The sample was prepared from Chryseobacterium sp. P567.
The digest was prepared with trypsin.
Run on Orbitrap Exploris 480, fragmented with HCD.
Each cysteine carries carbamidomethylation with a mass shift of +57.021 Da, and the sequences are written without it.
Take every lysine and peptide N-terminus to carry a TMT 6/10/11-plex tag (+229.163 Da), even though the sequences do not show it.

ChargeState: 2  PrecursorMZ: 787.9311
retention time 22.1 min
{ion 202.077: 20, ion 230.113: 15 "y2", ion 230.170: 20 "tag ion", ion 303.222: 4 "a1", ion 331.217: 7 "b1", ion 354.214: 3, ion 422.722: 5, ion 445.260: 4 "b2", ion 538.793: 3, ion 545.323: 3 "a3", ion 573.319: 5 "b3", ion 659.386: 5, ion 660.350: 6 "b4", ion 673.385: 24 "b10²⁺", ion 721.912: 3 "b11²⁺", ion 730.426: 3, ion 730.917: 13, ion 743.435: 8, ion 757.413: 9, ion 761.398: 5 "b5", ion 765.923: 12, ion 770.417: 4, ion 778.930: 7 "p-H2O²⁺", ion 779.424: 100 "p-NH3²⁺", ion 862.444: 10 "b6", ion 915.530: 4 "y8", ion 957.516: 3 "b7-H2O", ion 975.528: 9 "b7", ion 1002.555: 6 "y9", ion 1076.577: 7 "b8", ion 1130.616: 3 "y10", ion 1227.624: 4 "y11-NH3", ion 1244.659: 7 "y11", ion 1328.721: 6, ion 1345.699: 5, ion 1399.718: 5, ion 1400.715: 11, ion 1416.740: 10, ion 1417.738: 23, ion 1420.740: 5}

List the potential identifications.
TNQSTTITLRPN - 90%

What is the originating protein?
DNA-directed RNA polymerase subunit beta (rpoB, A0A1Z3W4T4, Chryseobacterium indologenes), residues 727 to 738; the same sequence is also encoded elsewhere (other genes: 1).

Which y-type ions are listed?
y2, y8, y9, y10 and y11.

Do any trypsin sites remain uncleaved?
Count: 0.

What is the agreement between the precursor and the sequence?
The computed m/z is 787.9386; the error is therefore -9.5 ppm.